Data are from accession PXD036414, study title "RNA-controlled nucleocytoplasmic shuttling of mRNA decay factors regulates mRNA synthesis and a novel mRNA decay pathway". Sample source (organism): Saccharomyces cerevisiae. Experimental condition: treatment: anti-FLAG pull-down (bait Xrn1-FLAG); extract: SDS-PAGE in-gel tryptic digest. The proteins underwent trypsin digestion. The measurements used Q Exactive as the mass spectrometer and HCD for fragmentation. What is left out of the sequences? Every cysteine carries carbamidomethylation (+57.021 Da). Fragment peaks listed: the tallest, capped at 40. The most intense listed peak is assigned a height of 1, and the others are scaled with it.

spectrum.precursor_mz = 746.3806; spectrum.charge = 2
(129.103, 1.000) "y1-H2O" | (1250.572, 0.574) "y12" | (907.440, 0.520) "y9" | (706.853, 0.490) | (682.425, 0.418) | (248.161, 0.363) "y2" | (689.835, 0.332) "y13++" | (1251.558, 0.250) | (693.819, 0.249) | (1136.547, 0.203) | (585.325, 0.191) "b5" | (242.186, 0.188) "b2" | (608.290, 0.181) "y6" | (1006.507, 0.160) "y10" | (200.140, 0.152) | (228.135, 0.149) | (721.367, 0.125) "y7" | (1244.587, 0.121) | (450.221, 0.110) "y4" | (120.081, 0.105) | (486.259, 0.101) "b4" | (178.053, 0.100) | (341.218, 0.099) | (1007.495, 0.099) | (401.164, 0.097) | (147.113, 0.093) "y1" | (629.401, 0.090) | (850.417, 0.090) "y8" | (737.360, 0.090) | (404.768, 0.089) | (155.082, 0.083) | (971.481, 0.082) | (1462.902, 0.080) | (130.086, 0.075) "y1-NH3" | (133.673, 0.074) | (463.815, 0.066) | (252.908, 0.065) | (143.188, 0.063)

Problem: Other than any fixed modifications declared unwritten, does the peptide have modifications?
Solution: None to report.

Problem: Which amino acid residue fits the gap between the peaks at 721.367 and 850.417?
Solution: The difference is 129.050, which corresponds to glutamate (E), residue mass 129.043.

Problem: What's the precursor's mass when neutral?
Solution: The m/z less the proton mass (1.00728), all multiplied by 2, is 1490.747 Da.

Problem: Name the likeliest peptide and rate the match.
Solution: LKDEVGELSASDTK 0.99